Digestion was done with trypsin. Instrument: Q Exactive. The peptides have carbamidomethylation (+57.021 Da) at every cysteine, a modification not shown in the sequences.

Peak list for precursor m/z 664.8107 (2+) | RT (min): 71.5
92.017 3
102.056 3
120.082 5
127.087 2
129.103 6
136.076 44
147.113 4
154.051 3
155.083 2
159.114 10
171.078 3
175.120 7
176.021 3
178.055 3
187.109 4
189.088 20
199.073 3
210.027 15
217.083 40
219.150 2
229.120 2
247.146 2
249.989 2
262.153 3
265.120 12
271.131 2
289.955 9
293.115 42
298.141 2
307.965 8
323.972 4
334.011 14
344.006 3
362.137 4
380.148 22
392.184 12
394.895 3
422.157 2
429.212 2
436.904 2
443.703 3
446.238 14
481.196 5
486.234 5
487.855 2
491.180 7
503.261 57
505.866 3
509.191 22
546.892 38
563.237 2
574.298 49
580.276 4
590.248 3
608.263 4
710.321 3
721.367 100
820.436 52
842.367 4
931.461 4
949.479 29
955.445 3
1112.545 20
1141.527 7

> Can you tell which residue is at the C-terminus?
R = arginine.

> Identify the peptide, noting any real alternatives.
SEYEVFAGPSSR
Confidence in the match: 99%

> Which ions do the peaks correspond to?
175.120 is y1, 262.153 is y2, 446.238 is y4, 503.261 is y5, 574.298 is y6, 721.367 is y7, 820.436 is y8, 949.479 is y9, 1112.545 is y10, 217.083 is b2, 380.148 is b3, 509.191 is b4, 608.263 is b5, 429.212 is y4-NH3, 486.234 is y5-NH3, 931.461 is y9-H2O, 199.073 is b2-H2O, 362.137 is b3-H2O, 491.180 is b4-H2O, 590.248 is b5-H2O, 189.088 is a2, 481.196 is a4, 127.087 is int(GP-CO), 155.083 is int(GP), 219.150 is int(VF-CO), 229.120 is int(EV), 247.146 is int(VF), 265.120 is int(EY-CO), 293.115 is int(EY), 392.184 is int(YEV), 422.157 is int(EYE), 102.056 is immonium E, 120.082 is immonium F, 136.076 is immonium Y

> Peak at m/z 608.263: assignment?
m/z 608.263 is identified as b5, representing the first 5 residues (SEYEV), charge 1+.

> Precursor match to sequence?
theoretical_mz=664.8095; error=+1.8 ppm.

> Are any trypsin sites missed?
Missed cleavages: none.

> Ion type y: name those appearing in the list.
y1, y2, y4, y5, y6, y7, y8, y9 and y10.